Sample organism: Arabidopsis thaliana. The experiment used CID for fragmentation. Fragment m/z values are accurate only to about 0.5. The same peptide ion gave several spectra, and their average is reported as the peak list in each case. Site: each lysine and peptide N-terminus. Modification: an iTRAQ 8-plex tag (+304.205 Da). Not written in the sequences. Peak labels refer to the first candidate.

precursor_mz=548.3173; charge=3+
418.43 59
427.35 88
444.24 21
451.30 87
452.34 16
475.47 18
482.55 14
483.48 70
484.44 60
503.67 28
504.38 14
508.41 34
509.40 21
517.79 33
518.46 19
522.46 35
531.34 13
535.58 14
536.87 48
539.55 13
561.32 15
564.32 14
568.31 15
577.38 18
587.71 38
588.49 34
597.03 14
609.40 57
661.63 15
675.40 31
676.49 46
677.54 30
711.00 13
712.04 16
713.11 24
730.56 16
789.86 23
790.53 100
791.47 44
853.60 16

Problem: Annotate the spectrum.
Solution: 451.30 = y1, 522.46 = y2, 609.40 = y3, 853.60 = y5, 427.35 = y5^2, 577.38 = b3, 676.49 = b4, 790.53 = b5, 444.24 = b6^2, 517.79 = b7^2, 561.32 = b8^2, 597.03 = b9^2, 504.38 = y2-18, 475.47 = y6-18^2, 452.34 = y1 13C, 791.47 = b5 13C

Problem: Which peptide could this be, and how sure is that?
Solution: SNAVNPFSAK, 99%